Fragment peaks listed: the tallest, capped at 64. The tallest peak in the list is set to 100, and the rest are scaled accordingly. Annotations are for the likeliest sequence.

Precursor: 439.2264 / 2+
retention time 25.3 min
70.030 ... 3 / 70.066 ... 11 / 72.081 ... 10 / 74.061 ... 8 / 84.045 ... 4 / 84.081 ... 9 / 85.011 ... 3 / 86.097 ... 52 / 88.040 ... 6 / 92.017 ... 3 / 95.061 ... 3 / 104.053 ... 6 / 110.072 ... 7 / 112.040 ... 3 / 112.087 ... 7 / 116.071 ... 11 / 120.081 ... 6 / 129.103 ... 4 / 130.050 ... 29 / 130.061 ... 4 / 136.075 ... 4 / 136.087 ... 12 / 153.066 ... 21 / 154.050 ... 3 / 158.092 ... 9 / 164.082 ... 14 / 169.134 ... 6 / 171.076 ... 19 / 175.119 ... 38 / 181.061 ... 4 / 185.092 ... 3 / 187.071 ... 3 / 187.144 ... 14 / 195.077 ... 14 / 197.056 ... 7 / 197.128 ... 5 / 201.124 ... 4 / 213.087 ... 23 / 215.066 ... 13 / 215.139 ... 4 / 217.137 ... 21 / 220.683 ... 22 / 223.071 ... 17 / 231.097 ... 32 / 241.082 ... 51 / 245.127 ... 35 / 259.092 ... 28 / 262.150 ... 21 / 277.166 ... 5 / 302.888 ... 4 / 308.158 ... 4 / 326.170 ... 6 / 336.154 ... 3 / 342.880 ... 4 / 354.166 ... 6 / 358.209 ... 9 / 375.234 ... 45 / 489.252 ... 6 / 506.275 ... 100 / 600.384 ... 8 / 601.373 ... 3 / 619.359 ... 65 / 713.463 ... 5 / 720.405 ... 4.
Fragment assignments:
y1 175.119
y4 506.275
y5 619.359
b2 259.092
y1-17 158.092
y4-17 489.252
y4-17^2+ 245.127
b2-18 241.082
b3-18 354.166
a2 231.097
imm E-18 84.045
imm L/I 86.097
imm M 104.053
imm R-17 112.087
Ranked matches:
* EEIAM[Oxidation]LR: 0.95
Precursor error: +0.8 ppm | Cleavages seen: 3 of 6 | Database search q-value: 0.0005

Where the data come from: The protease here was trypsin. These are HCD spectra acquired on Q Exactive HF.